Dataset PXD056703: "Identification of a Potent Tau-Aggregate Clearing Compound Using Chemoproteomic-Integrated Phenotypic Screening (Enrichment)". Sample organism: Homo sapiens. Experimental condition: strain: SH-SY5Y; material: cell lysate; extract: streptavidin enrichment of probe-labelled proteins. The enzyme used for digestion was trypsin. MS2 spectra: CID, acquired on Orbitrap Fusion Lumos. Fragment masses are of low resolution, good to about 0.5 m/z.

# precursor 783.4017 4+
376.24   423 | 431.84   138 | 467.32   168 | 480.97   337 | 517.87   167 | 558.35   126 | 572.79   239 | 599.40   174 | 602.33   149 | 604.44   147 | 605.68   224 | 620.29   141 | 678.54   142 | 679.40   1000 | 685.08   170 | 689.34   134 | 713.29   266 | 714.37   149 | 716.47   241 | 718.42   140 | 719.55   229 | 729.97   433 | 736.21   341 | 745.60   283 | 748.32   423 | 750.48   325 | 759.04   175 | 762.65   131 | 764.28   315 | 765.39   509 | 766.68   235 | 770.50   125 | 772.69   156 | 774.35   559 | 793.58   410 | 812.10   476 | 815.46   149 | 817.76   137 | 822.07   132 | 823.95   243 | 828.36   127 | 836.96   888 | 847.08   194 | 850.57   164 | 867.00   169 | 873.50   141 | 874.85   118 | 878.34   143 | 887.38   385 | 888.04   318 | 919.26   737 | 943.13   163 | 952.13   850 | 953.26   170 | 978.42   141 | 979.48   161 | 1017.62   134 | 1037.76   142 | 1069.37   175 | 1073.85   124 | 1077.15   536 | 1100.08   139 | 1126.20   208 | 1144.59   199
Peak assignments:
- y1 +K(+229.16), 376.24
- y3++ +EK(+229.16), 431.84
- y4++ +A, 467.32
- y5++ +T, 517.87
- y8++ +LC(+57.02)Y, 736.21
- y9++ +D, 793.58
- y10++ +S, 836.96
- y12++ +ET, 952.13
- y14++ +SY, 1077.15
- b6, 815.46
- b7 +Y, 978.42
- b10++ +SYE, 679.40
- b11++ +T, 729.97
- y2-NH3, 716.47
- y5-NH3, 1017.62
- b13-H2O++, 822.07
- b18-H2O++, 1126.20
- y6++ or a4, 599.40
- b14++ or y11++, 887.38
Suggested sequence: (+229.16)-TPQASTYSYETSDLC(+57.02)YTAEK(+229.16)K(+229.16)
Confidence: 0.99
Chemical formula: C129[13C]12H219N28[15N]3O46S
Theoretical neutral mass: 3129.5785 Da
Precursor mass error: -0.3 ppm
Share of listed intensity explained: 41%
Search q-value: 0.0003
Observed mass: 3129.578 Da